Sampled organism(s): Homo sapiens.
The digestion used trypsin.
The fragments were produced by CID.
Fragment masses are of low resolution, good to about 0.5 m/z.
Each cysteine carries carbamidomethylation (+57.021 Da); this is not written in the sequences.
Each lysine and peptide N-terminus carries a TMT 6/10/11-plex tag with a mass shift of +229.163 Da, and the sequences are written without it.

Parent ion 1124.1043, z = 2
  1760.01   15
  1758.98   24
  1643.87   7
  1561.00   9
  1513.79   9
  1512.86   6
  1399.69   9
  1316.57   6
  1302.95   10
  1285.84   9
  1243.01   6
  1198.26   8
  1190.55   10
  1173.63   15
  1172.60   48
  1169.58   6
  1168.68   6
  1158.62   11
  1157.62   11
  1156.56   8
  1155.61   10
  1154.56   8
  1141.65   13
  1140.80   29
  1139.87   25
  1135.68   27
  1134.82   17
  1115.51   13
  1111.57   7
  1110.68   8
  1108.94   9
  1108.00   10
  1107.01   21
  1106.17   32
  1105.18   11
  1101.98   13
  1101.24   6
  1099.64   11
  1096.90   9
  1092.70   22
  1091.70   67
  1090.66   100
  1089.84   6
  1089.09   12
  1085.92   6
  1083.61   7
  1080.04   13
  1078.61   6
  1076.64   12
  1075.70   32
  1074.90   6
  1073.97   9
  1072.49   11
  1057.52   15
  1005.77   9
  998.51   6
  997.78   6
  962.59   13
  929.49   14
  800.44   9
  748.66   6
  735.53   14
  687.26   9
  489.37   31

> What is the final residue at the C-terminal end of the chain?
K, lysine.

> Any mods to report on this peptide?
Nope.

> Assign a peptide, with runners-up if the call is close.
SNQQLEQDLNIMDIK
Conf.: 99%
Runners-up: -

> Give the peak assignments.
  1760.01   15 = b13 M+1
  1758.98   24 = b13
  1643.87   7 = b12
  1561.00   9 = y11
  1513.79   9 = none
  1512.86   6 = b11
  1399.69   9 = b10
  1316.57   6 = none
  1302.95   10 = none
  1285.84   9 = none
  1243.01   6 = none
  1198.26   8 = none
  1190.55   10 = y8
  1173.63   15 = none
  1172.60   48 = b8
  1169.58   6 = none
  1168.68   6 = none
  1158.62   11 = none
  1157.62   11 = none
  1156.56   8 = b8-NH3 M+1
  1155.61   10 = b8-NH3
  1154.56   8 = b8-H2O
  1141.65   13 = none
  1140.80   29 = none
  1139.87   25 = none
  1135.68   27 = none
  1134.82   17 = none
  1115.51   13 = none
  1111.57   7 = none
  1110.68   8 = none
  1108.94   9 = none
  1108.00   10 = none
  1107.01   21 = none
  1106.17   32 = none
  1105.18   11 = none
  1101.98   13 = none
  1101.24   6 = none
  1099.64   11 = none
  1096.90   9 = none
  1092.70   22 = none
  1091.70   67 = none
  1090.66   100 = none
  1089.84   6 = none
  1089.09   12 = none
  1085.92   6 = none
  1083.61   7 = none
  1080.04   13 = none
  1078.61   6 = none
  1076.64   12 = y7 M+1
  1075.70   32 = y7
  1074.90   6 = none
  1073.97   9 = none
  1072.49   11 = none
  1057.52   15 = b7
  1005.77   9 = none
  998.51   6 = none
  997.78   6 = none
  962.59   13 = y6
  929.49   14 = b6
  800.44   9 = b5
  748.66   6 = none
  735.53   14 = y4
  687.26   9 = b4
  489.37   31 = y2